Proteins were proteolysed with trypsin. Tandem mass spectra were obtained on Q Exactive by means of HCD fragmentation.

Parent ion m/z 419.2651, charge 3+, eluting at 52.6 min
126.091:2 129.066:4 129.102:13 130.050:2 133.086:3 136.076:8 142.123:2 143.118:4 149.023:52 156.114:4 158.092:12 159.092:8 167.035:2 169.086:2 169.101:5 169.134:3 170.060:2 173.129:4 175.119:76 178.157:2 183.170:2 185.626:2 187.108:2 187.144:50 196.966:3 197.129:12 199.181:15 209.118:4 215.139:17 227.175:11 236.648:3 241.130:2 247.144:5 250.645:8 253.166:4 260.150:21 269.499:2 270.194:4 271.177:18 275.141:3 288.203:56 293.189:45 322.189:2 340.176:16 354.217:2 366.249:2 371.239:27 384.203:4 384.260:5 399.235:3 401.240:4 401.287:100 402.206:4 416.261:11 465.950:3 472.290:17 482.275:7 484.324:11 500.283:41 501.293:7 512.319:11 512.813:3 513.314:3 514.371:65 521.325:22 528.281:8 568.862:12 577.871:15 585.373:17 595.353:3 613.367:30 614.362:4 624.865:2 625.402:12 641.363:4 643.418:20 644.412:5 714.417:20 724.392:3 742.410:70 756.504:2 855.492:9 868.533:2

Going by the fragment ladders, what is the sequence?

The precursor ion (m/z 419.2651, charge 3+) has a neutral mass of 1254.773 Da.

y ions, from the C-terminus, starting at water plus a proton (19.018):
y1 175.119: +156.101 = R
y2 288.203: +113.084 = L/I
y3 401.287: +113.084 = L/I
y4 514.371: +113.084 = L/I
y5 643.418: +129.047 = perhaps E
y6 756.504: +113.086 = L/I
Between the last y ion and the whole peptide (MH+): 499.28 = an unresolved gap

b series (read from the N-terminus; start 1.007, a proton):
b2 215.139: +214.132 = a gap that may be L/I + T (this step gives no order)
b3 371.239: +156.100 = R
b4 500.283: +129.044 = E
b5 613.367: +113.084 = L/I
b6 742.410: +129.043 = perhaps E
b7 855.492: +113.082 = L/I
Spacing between the final b ion and MH+ minus water: 382.28 = an unresolved gap

From these steps alone: {214.132}REL{129.043}LLLR. L = Leu or Ile.

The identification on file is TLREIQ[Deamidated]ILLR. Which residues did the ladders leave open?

214.132 = TL (calculated 214.132)
129.043 = Q[Deamidated] (calculated 129.043)
The peptide's calculated mass is 1254.766 Da.

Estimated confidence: secure, 99%
Ions assigned: 401.287 is y3; 175.119 is y1; 742.410 is b6; 514.371 is y4; 288.203 is y2; 187.144 is a2; 500.283 is b4; 613.367 is b5; 371.239 is b3; 521.325 is y8 2+; 643.418 is y5; 714.417 is a6; 271.177 is y2-NH3; 472.290 is a4; 585.373 is a5; 215.139 is b2; 199.181 is internal IL-CO; 577.871 is y9 2+; 568.862 is y9-H2O 2+; 158.092 is y1-NH3; 197.129 is b2-H2O; 512.319 is y8-H2O 2+; 227.175 is internal IL; 855.492 is b7; 250.645 is b4 2+; 528.281 is internal REIQ[Deamidated]; 482.275 is b4-H2O; 384.260 is y3-NH3; 270.194 is y2-H2O; 399.235 is internal LRE; 595.353 is b5-H2O; 513.314 is y8-NH3 2+ isotope; 512.813 is y8-NH3 2+; 354.217 is b3-NH3; 756.504 is y6